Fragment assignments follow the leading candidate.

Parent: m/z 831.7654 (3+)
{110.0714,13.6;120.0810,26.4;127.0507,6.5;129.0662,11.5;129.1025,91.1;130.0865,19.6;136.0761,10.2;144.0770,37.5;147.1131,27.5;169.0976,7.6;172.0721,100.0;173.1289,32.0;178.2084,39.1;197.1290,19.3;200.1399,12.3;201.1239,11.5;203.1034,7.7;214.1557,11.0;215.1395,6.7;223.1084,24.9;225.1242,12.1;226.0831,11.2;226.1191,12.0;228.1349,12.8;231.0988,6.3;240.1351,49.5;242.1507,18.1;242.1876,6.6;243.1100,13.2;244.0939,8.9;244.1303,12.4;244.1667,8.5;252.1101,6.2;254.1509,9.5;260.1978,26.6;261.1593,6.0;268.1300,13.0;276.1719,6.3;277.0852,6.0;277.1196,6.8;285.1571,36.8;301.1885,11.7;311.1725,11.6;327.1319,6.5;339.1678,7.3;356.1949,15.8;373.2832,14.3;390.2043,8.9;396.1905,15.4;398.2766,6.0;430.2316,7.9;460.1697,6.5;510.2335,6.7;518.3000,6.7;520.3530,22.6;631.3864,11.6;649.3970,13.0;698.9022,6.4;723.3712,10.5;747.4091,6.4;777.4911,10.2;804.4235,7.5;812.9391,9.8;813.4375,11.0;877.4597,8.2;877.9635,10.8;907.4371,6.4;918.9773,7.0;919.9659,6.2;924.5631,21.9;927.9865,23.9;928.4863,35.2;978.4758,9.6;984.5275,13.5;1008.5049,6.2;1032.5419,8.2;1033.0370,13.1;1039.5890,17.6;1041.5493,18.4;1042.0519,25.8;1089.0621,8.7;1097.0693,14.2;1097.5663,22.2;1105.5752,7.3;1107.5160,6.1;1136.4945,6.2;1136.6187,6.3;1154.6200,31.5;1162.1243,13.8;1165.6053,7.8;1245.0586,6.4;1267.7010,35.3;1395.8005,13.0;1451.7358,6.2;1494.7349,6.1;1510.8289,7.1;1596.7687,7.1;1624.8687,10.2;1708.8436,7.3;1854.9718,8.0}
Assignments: 129.1025 (y1-H2O+); 1267.7010 (y10+); 928.4863 (y15++ M+1); 1154.6200 (y9+); 147.1131 (y1+); 260.1978 (y2+); 120.0810 (imm. F); 1042.0519 (y17++ M+1); 927.9865 (y15++); 520.3530 (y4+); 1097.5663 (y18-NH3++ M+1); 924.5631 (y7+); 130.0865 (y1-NH3+); 1041.5493 (y17++); 1039.5890 (y8+); 356.1949 (LQN internal); 373.2832 (y3+); 1097.0693 (y18-NH3++); 1162.1243 (y19++); 984.5275 (y16++); 1033.0370 (y17-NH3++); 1395.8005 (y11+); 649.3970 (y5+); 631.3864 (y5-H2O+); 813.4375 (y13++ M+1); 877.9635 (y14++ M+1); 723.3712 (b6-NH3+); 1624.8687 (y13+); 777.4911 (y6+); 812.9391 (y13++); 978.4758 (b16-H2O++); 390.2043 (EFL internal); 877.4597 (y14++); 1032.5419 (y17-H2O++); 1854.9718 (y15+); 804.4235 (y13-NH3++); 1105.5752 (y18++); 1510.8289 (y12+); 918.9773 (y15-H2O++); 518.3000 (KEFL internal); 242.1876 (y2-H2O+); 460.1697 (TEND internal); 747.4091 (y12-NH3++)
Top candidate: (ac)-QLQNLTENDKLDDFKEFLLK 99%
PTMs: acetylation on the N-terminus
Chemical formula: C112H177N27O37
Mass error: -2.2 ppm
Intensity explained: 48%
Backbone bonds with an ion: 19 of 19
Neutral mass: 2492.274 Da
Stretches of unproven order: none

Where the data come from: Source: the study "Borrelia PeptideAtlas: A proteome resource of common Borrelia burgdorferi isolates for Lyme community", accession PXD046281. Source organism: Borreliella burgdorferi. Sample conditions: run type: fraction series; strain: B31-5A4; extract: total proteome, high pH reversed-phase fractionation; fraction: fraction 3.